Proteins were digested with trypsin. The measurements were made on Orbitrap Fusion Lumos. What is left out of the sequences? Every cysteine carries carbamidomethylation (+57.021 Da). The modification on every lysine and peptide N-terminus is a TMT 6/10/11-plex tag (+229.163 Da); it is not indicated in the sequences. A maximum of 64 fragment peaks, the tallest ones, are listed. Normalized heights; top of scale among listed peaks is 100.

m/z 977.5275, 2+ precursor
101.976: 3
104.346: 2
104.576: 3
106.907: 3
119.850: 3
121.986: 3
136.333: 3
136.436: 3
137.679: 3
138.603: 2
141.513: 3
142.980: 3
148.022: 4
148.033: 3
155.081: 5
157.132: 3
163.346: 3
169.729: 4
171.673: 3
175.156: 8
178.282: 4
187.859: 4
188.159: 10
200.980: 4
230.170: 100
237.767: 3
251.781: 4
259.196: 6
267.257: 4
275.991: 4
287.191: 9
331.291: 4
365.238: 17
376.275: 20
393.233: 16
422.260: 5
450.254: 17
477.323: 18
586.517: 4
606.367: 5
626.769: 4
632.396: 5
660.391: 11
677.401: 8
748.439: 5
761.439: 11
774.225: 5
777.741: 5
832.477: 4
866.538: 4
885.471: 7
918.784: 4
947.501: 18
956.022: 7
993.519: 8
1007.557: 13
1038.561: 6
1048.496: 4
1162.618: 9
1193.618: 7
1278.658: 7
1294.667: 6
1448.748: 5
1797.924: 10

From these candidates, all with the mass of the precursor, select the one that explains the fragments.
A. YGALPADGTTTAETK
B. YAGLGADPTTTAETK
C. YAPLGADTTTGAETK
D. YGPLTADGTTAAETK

Result: D, YGPLTADGTTAAETK. Matches (b and y ions) = 6 for A, 5 for B, 5 for C and 14 for D.

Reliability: confident, 99%
Peak assignments: 230.170: cleaved tag, 365.238: a1, 376.275: y1, 393.233: b1, 422.260: a2, 450.254: b2, 477.323: y2, 606.367: y3, 632.396: a4, 660.391: b4, 677.401: y4, 748.439: y5, 761.439: b5, 832.477: b6, 947.501: b7, 1007.557: y8, 1193.618: y10, 1294.667: y11